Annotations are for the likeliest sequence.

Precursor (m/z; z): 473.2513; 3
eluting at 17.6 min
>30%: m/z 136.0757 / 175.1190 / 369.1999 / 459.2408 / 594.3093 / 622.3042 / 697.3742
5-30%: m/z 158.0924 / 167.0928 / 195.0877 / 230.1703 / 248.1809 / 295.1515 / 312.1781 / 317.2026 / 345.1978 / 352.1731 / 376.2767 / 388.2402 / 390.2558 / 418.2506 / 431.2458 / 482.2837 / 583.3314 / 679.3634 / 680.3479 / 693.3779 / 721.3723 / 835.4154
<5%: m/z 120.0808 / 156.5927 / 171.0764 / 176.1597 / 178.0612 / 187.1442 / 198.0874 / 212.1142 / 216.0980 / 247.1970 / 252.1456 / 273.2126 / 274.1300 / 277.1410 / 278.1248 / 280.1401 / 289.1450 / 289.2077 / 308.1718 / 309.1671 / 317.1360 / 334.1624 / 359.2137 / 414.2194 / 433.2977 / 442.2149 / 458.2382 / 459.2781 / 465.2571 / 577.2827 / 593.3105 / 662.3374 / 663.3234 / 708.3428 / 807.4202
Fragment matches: 175.1190 (y1 +R) | 312.1781 (y2 +H) | 156.5927 (y2++) | 369.1999 (y3 +G) | 482.2837 (y4 +I) | 583.3314 (y5 +T) | 697.3742 (y6 +N) | 345.1978 (b1 +(+229.16)-D) | 459.2408 (b2 +N) | 622.3042 (b3 +Y) | 721.3723 (b4 +V) | 835.4154 (b5 +N) | 158.0924 (y1-NH3) | 295.1515 (y2-NH3) | 352.1731 (y3-NH3) | 465.2571 (y4-NH3) | 679.3634 (y6-H2O) | 680.3479 (y6-NH3) | 442.2149 (b2-NH3) | 317.2026 (a1) | 431.2458 (a2) | 594.3093 (a3) | 693.3779 (a4) | 807.4202 (a5) | 167.0928 (internal-GH-CO) | 195.0877 (internal-GH) | 198.0874 (internal-NT-H2O) | 216.0980 (internal-NT) | 308.1718 (internal-IGH) | 136.0757 (imm(Y)) | 230.1703 (tag ion)
Possible peptides:
  (+229.16)-DNYVNTIGHR [0.99]
Modified residues: a TMT 6/10/11-plex tag on the N-terminus
Molecular formula: C58[13C]4H97N18[15N]O19
Calculated mass: 1416.7313 Da
Precursor mass error: +0.6 ppm
Protein: Enoyl-CoA delta isomerase 1, mitochondrial (Eci1, P23965)
Position in protein: 178-187
Taxon: Rattus norvegicus

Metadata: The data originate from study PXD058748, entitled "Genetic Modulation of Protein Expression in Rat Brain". Sample species: Rattus norvegicus. The proteins had been digested by trypsin. Data were collected with HCD fragmentation on Orbitrap Fusion.